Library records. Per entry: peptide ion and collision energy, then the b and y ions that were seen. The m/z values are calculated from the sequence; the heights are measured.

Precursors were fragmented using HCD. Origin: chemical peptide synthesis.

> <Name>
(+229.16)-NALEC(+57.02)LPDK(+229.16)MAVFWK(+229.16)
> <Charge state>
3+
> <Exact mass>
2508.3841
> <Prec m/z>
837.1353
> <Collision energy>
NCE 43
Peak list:
344.213 / 89.0 = b1 | 376.276 / 77.0 = y1 | 415.250 / 100.0 = b2 | 528.334 / 56.0 = b3 | 562.355 / 57.0 = y2
657.377 / 67.0 = b4 | 684.417 / 40.0 = y7^2 | 709.423 / 53.0 = y3 | 750.418 / 21.0 = b9^2 | 790.457 / 21.0 = y9^2
808.492 / 20.0 = y4 | 815.938 / 14.0 = b10^2 | 817.408 / 54.0 = b5 | 846.999 / 4.0 = y10^2 | 851.457 / 22.0 = b11^2
879.529 / 19.0 = y5 | 900.991 / 8.0 = b12^2 | 927.015 / 2.0 = y11^2 | 930.492 / 30.0 = b6 | 974.525 / 4.0 = b13^2
991.536 / 4.0 = y12^2 | 1010.569 / 9.0 = y6 | 1142.571 / 17.0 = b8 | 1579.907 / 2.0 = y9

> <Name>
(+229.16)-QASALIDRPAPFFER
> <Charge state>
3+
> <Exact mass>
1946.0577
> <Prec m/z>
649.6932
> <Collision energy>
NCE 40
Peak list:
120.081 / 34.0 = Imm-F | 175.119 / 100.0 = y1 | 226.119 / 3.0 = y3^2 | 304.162 / 6.0 = y2 | 348.179 / 6.0 = y5^2
358.229 / 35.0 = b1 | 429.266 / 19.0 = b2 | 432.224 / 1.0 = y7^2 | 451.230 / 8.0 = y3 | 510.275 / 47.0 = y8^2
516.298 / 32.0 = b3 | 542.819 / 17.0 = b8^2 | 567.788 / 2.0 = y9^2 | 587.335 / 86.0 = b4 | 591.346 / 2.0 = b9^2
598.298 / 6.0 = y4 | 626.864 / 27.0 = b10^2 | 675.391 / 4.0 = b11^2 | 680.872 / 2.0 = y11^2 | 695.351 / 35.0 = y5
700.419 / 63.0 = b5 | 716.391 / 5.0 = y12^2 | 748.925 / 15.0 = b12^2 | 759.907 / 4.0 = y13^2 | 766.388 / 13.0 = y6
795.425 / 10.0 = y14^2 | 813.503 / 12.0 = b6 | 822.459 / 5.0 = b13^2 | 863.441 / 87.0 = y7 | 886.980 / 9.0 = b14^2
928.530 / 25.0 = b7 | 1019.542 / 3.0 = y8 | 1589.844 / 4.0 = y14

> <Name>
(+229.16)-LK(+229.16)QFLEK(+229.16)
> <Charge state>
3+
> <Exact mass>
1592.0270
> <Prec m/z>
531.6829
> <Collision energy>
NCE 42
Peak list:
343.254 / 52.0 = b1 | 350.760 / 38.0 = b2^2 | 376.276 / 95.0 = y1 | 414.789 / 71.0 = b3^2 | 488.323 / 78.0 = b4^2
505.318 / 81.0 = y2 | 544.865 / 34.0 = b5^2 | 609.387 / 31.0 = b6^2 | 618.402 / 100.0 = y3 | 625.897 / 47.0 = y6^2
700.512 / 9.0 = b2 | 765.471 / 45.0 = y4 | 828.571 / 11.0 = b3 | 893.529 / 23.0 = y5 | 975.639 / 10.0 = b4
1088.723 / 6.0 = b5 | 1217.766 / 3.0 = b6

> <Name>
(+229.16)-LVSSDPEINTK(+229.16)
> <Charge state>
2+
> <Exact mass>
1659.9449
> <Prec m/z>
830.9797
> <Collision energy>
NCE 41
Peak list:
343.254 / 100.0 = b1 | 376.276 / 32.0 = y1 | 442.323 / 41.0 = b2 | 477.323 / 25.0 = y2 | 529.355 / 19.0 = b3
591.366 / 27.0 = y3 | 616.387 / 9.0 = b4 | 704.450 / 14.0 = y4 | 731.414 / 64.0 = b5 | 828.466 / 1.0 = b6
833.493 / 2.0 = y5 | 930.546 / 33.0 = y6 | 957.509 / 10.0 = b7 | 1045.573 / 1.0 = y7 | 1070.593 / 2.0 = b8
1132.605 / 1.0 = y8 | 1184.636 / 1.0 = b9 | 1219.637 / 2.0 = y9

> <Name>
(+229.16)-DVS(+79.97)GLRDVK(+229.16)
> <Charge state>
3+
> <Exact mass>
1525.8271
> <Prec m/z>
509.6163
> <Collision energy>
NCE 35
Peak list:
345.197 / 38.0 = b1 | 373.740 / 10.0 = y4^2 | 376.276 / 100.0 = y1 | 430.282 / 8.0 = y5^2 | 444.266 / 9.0 = b2
458.793 / 47.0 = y6^2 | 475.344 / 50.0 = y2 | 590.371 / 50.0 = y3

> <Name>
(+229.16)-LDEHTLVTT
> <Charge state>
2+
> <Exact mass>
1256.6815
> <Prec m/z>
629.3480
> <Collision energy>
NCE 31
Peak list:
221.113 / 5.0 = y2 | 362.695 / 27.0 = b4^2 | 413.219 / 100.0 = b5^2 | 458.281 / 15.0 = b2 | 469.761 / 36.0 = b6^2
519.295 / 19.0 = b7^2 | 569.819 / 5.0 = b8^2 | 587.324 / 13.0 = b3 | 724.383 / 13.0 = b4 | 825.430 / 10.0 = b5
938.514 / 11.0 = b6 | 1037.583 / 5.0 = b7

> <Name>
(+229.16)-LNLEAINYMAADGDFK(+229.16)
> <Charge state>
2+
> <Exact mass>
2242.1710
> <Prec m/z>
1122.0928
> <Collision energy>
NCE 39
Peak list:
343.254 / 41.0 = b1 | 376.276 / 40.0 = y1 | 457.297 / 65.0 = b2 | 523.344 / 100.0 = y2 | 570.381 / 26.0 = b3
638.371 / 6.0 = y3 | 695.393 / 61.0 = y4 | 699.424 / 92.0 = b4 | 770.461 / 72.0 = b5 | 810.419 / 14.0 = y5
881.457 / 17.0 = y6 | 883.545 / 33.0 = b6 | 952.494 / 17.0 = y7 | 997.588 / 28.0 = b7 | 1083.534 / 10.0 = y8
1160.651 / 13.0 = b8 | 1246.598 / 9.0 = y9 | 1291.692 / 8.0 = b9 | 1360.641 / 14.0 = y10 | 1362.729 / 3.0 = b10
1473.724 / 3.0 = y11 | 1544.762 / 3.0 = y12 | 1720.841 / 3.0 = b14

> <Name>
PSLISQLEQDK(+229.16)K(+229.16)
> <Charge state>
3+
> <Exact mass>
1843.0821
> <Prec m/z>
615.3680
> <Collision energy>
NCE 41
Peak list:
185.092 / 100.0 = b2 | 298.176 / 64.0 = b3 | 367.270 / 88.0 = y2^2 | 376.276 / 40.0 = y1 | 411.260 / 5.0 = b4
424.784 / 10.0 = y3^2 | 488.813 / 28.0 = y4^2 | 498.292 / 2.0 = b5 | 553.335 / 34.0 = y5^2 | 609.877 / 41.0 = y6^2
626.351 / 2.0 = b6 | 673.906 / 16.0 = y7^2 | 717.422 / 89.0 = y8^2 | 733.534 / 23.0 = y2 | 773.964 / 24.0 = y9^2
830.506 / 6.0 = y10^2 | 848.561 / 10.0 = y3 | 874.022 / 8.0 = y11^2 | 976.619 / 13.0 = y4 | 1105.662 / 17.0 = y5
1218.746 / 10.0 = y6 | 1433.836 / 5.0 = y8

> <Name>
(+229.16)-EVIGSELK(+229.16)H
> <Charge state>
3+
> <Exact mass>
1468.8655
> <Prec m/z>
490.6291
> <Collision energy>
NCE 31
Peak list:
156.077 / 95.5 = y1 | 257.171 / 12.1 = y2^2 | 313.713 / 10.6 = y3^2 | 359.213 / 13.6 = b1 | 378.234 / 3.0 = y4^2
421.750 / 6.1 = y5^2 | 450.261 / 4.5 = y6^2 | 458.281 / 42.4 = b2 | 513.335 / 47.0 = y2 | 571.365 / 21.2 = b3
628.387 / 30.3 = b4 | 657.905 / 100.0 = b8^2 | 715.419 / 25.8 = b5 | 755.461 / 4.5 = y4 | 842.493 / 1.5 = y5
844.461 / 47.0 = b6 | 899.515 / 9.1 = y6 | 957.545 / 10.6 = b7

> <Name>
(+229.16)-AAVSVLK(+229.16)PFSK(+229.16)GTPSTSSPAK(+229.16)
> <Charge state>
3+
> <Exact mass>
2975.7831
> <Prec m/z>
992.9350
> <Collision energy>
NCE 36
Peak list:
301.207 / 71.0 = b1 | 372.244 / 41.0 = b2 | 376.276 / 70.0 = y1 | 471.313 / 39.0 = b3 | 544.366 / 59.0 = y3
558.345 / 32.0 = b4 | 564.381 / 52.0 = b7^2 | 631.398 / 20.0 = y4 | 657.413 / 32.0 = b5 | 686.442 / 7.0 = b9^2
718.430 / 21.0 = y5 | 759.948 / 10.0 = y11^2 | 770.497 / 32.0 = b6 | 803.464 / 12.0 = y12^2 | 819.477 / 18.0 = y6
906.509 / 14.0 = y7 | 908.587 / 23.0 = b11^2 | 925.525 / 88.0 = y14^2 | 937.098 / 13.0 = b12^2 | 987.621 / 73.0 = b13^2
1003.562 / 100.0 = y8 | 1079.664 / 9.0 = b15^2 | 1104.154 / 25.0 = y15^2 | 1127.755 / 77.0 = b7 | 1130.188 / 10.0 = b16^2
1160.696 / 36.0 = y16^2 | 1161.631 / 30.0 = y10 | 1210.230 / 8.0 = y17^2 | 1217.220 / 15.0 = b18^2 | 1253.746 / 39.0 = y18^2
1301.265 / 13.0 = b20^2 | 1303.280 / 18.0 = y19^2 | 1338.799 / 18.0 = y20^2 | 1850.042 / 13.0 = y14

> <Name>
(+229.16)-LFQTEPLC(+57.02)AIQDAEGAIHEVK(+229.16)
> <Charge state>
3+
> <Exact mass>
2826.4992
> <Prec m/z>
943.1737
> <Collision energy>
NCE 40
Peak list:
343.254 / 31.0 = b1 | 371.226 / 17.0 = y4^2 | 376.276 / 48.0 = y1 | 475.344 / 43.0 = y2 | 490.323 / 21.0 = b2
491.798 / 2.0 = y7^2 | 591.838 / 2.0 = y9^2 | 604.387 / 40.0 = y3 | 618.381 / 28.0 = b3 | 719.429 / 24.0 = b4
741.446 / 42.0 = y4 | 848.472 / 100.0 = b5 | 854.530 / 10.0 = y5 | 925.567 / 4.0 = y6 | 945.524 / 7.0 = b6
982.588 / 11.0 = y7 | 1058.608 / 18.0 = b7 | 1111.631 / 4.0 = y8 | 1182.668 / 5.0 = y9 | 1218.639 / 9.0 = b8
1289.676 / 11.0 = b9 | 1297.695 / 4.0 = y10 | 1402.760 / 3.0 = b10 | 1425.754 / 2.0 = y11 | 1645.846 / 2.0 = b12

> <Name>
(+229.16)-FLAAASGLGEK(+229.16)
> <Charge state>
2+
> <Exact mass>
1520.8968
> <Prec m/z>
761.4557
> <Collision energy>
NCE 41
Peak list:
376.276 / 45.0 = y1 | 377.239 / 100.0 = b1 | 490.323 / 65.0 = b2 | 505.318 / 12.0 = y2 | 561.360 / 72.0 = b3
562.340 / 44.0 = y3 | 632.397 / 52.0 = b4 | 675.424 / 15.0 = y4 | 703.434 / 28.0 = b5 | 732.445 / 20.0 = y5
790.466 / 13.0 = b6 | 819.477 / 30.0 = y6 | 847.488 / 15.0 = b7 | 890.514 / 21.0 = y7 | 960.572 / 7.0 = b8
961.552 / 20.0 = y8 | 1017.593 / 4.0 = b9 | 1032.589 / 17.0 = y9 | 1145.673 / 9.0 = y10 | 1146.636 / 8.0 = b10